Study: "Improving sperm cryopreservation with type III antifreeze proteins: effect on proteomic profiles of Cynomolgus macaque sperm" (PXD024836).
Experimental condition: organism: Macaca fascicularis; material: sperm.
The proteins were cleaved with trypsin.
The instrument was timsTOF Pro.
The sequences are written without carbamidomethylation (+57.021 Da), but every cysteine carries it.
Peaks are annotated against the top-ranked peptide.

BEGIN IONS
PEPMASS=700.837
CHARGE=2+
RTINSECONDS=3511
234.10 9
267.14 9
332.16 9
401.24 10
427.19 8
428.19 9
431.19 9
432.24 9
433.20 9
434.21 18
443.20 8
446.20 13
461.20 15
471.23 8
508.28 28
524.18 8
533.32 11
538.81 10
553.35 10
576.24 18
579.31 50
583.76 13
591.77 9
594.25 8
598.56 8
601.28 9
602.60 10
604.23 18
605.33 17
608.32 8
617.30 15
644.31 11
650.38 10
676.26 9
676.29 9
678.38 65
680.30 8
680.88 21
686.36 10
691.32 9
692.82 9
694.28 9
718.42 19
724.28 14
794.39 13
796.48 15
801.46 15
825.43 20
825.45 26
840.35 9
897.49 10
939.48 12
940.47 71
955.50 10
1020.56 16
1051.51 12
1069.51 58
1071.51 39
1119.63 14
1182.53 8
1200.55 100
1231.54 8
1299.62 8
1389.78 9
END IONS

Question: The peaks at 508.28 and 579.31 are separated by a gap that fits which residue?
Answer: The two peaks differ by 71.03; this matches alanine (A), residue mass 71.04.

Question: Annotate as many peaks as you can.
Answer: 1200.55 (y10) | 940.47 (y8) | 678.38 (y6) | 1069.51 (y9) | 579.31 (y5) | 508.28 (y4) | 825.45 (y7) | 576.24 (b5) | 461.20 (b4) | 1051.51 (y9-H2O) | 433.20 (int N(deam)FVA) | 591.77 (y10-H2O 2+) | 332.16 (b3) | 1182.53 (y10-H2O) | 443.20 (b4-H2O) | 1299.62 (y11)

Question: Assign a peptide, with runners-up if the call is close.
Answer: TVMEN(deam)FVAFVDK
Confidence: 0.99

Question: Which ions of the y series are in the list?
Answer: y4, y5, y6, y7, y8, y9, y10 and y11.